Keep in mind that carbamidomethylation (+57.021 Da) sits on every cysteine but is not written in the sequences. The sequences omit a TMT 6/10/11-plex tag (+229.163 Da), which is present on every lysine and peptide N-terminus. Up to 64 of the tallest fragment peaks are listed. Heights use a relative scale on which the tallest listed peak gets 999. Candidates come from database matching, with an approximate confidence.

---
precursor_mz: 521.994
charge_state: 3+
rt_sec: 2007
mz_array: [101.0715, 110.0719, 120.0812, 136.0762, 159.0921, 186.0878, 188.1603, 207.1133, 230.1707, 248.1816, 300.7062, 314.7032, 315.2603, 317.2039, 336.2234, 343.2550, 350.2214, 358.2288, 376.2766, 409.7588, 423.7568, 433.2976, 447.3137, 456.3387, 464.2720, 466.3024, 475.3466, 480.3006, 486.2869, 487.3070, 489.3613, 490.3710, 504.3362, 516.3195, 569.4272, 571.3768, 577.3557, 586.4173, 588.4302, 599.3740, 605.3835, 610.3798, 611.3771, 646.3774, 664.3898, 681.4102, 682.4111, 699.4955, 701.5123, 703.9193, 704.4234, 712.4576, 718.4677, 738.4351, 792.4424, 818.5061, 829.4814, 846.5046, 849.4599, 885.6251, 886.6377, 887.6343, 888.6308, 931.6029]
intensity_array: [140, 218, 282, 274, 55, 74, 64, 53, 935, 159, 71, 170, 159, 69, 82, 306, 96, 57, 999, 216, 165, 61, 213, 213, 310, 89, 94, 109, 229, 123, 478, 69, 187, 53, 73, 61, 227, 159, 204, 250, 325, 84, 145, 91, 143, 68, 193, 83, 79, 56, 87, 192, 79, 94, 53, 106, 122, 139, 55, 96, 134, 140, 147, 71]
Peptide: RLEAFLTQK
Match confidence: 99%
Chemical formula: C66[13C]8H124N16[15N]2O18
Explained intensity: 41%
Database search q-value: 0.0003
Precursor neutral mass: 1562.960 Da
Identified fragments: {"imm Q": 101.0715, "imm F": 120.0812, "intact tag": 230.1707, "b3 2+": 314.7032, "b4 2+": 350.2214, "y1": 376.2766, "b5 2+": 423.7568, "b6 2+": 480.3006, "y2-NH3": 487.3070, "y2": 504.3362, "parent-NH3 3+": 516.3195, "y3": 605.3835, "b3-NH3": 611.3771, "b4-NH3": 682.4111, "y4": 718.4677, "a5": 818.5061, "b5-NH3": 829.4814, "b5": 846.5046}

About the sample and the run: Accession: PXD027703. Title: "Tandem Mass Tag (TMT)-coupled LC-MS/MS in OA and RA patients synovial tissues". Taxonomy: Homo sapiens. Quantitative proteomics comparing synovial tissue from rheumatoid arthritis and osteoarthritis patients undergoing joint replacement. Patient samples were pooled into three groups per disease, TMT-labelled, combined into one multiplex and fractionated by high pH reversed phase; each run is one fraction of the mixed sample. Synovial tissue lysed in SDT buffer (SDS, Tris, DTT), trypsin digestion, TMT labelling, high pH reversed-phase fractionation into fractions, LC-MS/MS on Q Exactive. The sample: run type: fraction series; material: synovial tissue; mixed groups: rheumatoid arthritis pools and osteoarthritis pools; extract: high pH reversed-phase peptide fraction. Digest: trypsin. Acquired on Q Exactive with HCD.